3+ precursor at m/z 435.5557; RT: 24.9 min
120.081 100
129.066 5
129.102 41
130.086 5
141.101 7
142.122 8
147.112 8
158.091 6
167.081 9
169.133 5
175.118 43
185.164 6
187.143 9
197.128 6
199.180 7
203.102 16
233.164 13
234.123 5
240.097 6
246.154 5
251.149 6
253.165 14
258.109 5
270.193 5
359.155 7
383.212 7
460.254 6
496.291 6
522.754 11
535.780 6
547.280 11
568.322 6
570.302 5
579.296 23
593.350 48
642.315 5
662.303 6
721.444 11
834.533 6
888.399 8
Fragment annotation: y2 +PS = 203.102 | y4 +TR = 460.254 | y5 +S = 547.280 | y6 +D = 662.303 | y8 +PE = 888.399 | y9^2 +R = 522.754 | y10^2 +L = 579.296 | a2 = 233.164 | immonium F = 120.081
Possible sequences:
#1 FLRPEDSTRPS	99%
Chemical formula: C56H89N17O19 | Error: -5.2 ppm | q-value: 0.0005 | Peptide ends: one end was not made by the enzyme | Order taken from the database: P4-E5, T8-R9, P10-S11

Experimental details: The biological source of the sample is Mus musculus. The sample: material: male germ cells; fraction: fraction 5. Enzyme used for proteolysis: trypsin. Instrument used: Q Exactive HF. Fragmentation used: HCD.